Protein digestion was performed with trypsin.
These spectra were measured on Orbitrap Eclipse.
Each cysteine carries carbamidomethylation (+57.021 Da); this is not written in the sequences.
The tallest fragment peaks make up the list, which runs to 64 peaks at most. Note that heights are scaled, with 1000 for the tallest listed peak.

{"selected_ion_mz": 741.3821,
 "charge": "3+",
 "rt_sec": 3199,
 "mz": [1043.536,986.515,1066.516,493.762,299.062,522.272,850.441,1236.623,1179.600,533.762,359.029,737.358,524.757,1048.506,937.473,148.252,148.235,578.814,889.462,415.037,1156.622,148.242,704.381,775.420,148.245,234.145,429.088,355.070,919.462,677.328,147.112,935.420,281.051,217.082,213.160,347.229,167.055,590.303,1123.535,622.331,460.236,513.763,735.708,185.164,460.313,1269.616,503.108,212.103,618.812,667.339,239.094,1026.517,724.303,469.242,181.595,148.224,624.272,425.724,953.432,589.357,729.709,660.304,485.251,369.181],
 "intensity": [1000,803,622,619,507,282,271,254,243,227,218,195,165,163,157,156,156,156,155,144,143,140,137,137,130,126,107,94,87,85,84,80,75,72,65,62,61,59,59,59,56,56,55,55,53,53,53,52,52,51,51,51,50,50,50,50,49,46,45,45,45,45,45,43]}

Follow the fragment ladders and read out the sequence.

In neutral form, the 3+ precursor at m/z 741.3821 has a mass of 2221.124 Da.

y series, C-terminal end first, starting from the mass of water plus a proton (19.018):
y1 147.112: +128.094 = K
y2 234.145: +87.033 = S
y3 347.229: +113.084 = L/I
y4 460.313: +113.084 = L/I
y5 589.357: +129.044 = E
y6 704.381: +115.024 = D
y7 775.420: +71.039 = A
y8 889.462: +114.042 = N
y9 986.515: +97.053 = P
y10 1043.536: +57.021 = G
y11 1156.622: +113.086 = L/I
Subtract the last y ion from the whole peptide (MH+): 1065.51 = a gap, not read here

b series read N-terminus first; origin at a proton (1.007):
b(n) 622.331: +621.324 = a gap, not read here
b(n) 737.358: +115.027 = D
b(n) 850.441: +113.083 = L/I
b(n) 937.473: +87.032 = S
b(n) 1066.516: +129.043 = E
b(n) 1179.600: +113.084 = L/I
b(n) 1236.623: +57.023 = G

Putting the steps together: <621.324>DLSELGPNADELLSK. This is not a full sequence. Read L as L or I.

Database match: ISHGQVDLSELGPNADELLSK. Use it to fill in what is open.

621.324 Da is ISHGQV, whose residues add up to 621.323.
Whole peptide: calculated 2221.123 Da, measured 2221.124.

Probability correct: 0.99
Fragment assignments:
| m/z | ion |
|---|---|
| 1043.536 | y10 |
| 986.515 | y9 |
| 1066.516 | b10 |
| 493.762 | y9++ |
| 522.272 | y10++ |
| 850.441 | b8 |
| 1236.623 | b12 |
| 1179.600 | b11 |
| 533.762 | b10++ |
| 737.358 | b7 |
| 524.757 | b10-H2O++ |
| 1048.506 | b10-H2O |
| 937.473 | b9 |
| 578.814 | y11++ |
| 889.462 | y8 |
| 1156.622 | y11 |
| 704.381 | y6 |
| 775.420 | y7 |
| 234.145 | y2 |
| 919.462 | b9-H2O |
| 147.112 | y1 |
| 217.082 | internal SE |
| 347.229 | y3 |
| 590.303 | b11++ |
| 622.331 | b6 |
| 460.236 | b9-H2O++ |
| 513.763 | y10-NH3++ |
| 735.708 | precursor-NH3+++ |
| 460.313 | y4 |
| 212.103 | internal PN |
| 618.812 | b12++ |
| 667.339 | b13++ |
| 1026.517 | y10-NH3 |
| 469.242 | b9++ |
| 425.724 | b8++ |
| 589.357 | y5 |
| 485.251 | y9-NH3++ |
| 369.181 | b7++ |